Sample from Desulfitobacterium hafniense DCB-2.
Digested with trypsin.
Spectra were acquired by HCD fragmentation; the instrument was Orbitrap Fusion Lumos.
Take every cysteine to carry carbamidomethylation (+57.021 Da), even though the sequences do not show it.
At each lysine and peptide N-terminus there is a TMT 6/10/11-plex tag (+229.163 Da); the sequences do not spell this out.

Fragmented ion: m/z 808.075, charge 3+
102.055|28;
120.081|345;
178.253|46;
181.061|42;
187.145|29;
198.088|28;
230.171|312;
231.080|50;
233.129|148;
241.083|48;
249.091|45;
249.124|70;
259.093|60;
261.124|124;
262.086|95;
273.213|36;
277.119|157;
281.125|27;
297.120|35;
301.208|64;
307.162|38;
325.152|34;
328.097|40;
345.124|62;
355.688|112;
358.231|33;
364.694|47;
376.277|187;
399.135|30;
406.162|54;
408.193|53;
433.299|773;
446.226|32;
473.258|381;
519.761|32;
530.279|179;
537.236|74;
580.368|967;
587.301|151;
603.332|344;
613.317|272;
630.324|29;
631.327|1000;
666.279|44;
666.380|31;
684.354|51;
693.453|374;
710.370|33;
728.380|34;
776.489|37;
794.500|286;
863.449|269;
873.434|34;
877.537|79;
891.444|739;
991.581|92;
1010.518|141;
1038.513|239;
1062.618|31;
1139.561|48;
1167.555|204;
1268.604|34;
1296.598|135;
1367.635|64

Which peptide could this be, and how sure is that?
AGDGTPYFEEANM[+15.9949]TLFGK, probability 99%

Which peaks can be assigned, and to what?
y1 = 376.277 | y2 = 433.299 | y3 = 580.368 | y4 = 693.453 | y5 = 794.500 | b1 = 301.208 | b2 = 358.231 | b3 = 473.258 | b4 = 530.279 | b5 = 631.327 | b6 = 728.380 | b7 = 891.444 | b8 = 1038.513 | b9 = 1167.555 | b10 = 1296.598 | b11 = 1367.635 | y5-H2O = 776.489 | y6-CH4SO = 877.537 | y7-CH4SO = 991.581 | y8-CH4SO = 1062.618 | b5-H2O = 613.317 | b6-H2O = 710.370 | b7-H2O = 873.434 | a1 = 273.213 | a5 = 603.332 | a7 = 863.449 | a8 = 1010.518 | a9 = 1139.561 | a10 = 1268.604 | internal M[+15.9949]T-H2O = 231.080 | internal PY-CO = 233.129 | internal EE-H2O = 241.083 | internal M[+15.9949]T = 249.091 | internal FE-CO = 249.124 | internal EE = 259.093 | internal PY = 261.124 | internal NM[+15.9949] = 262.086 | internal FE = 277.119 | internal FEE = 406.162 | internal PYF = 408.193 | internal PYFE = 537.236 | internal PYFEE = 666.279 | immonium E = 102.055 | immonium F = 120.081 | cleaved tag = 230.171

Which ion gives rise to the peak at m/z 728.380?
At m/z 728.380: b6, corresponding to the first 6 residues (AGDGTP), charge 1+.

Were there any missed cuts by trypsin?
Missed sites: 0.

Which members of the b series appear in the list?
b1, b2, b3, b4, b5, b6, b7, b8, b9, b10 and b11.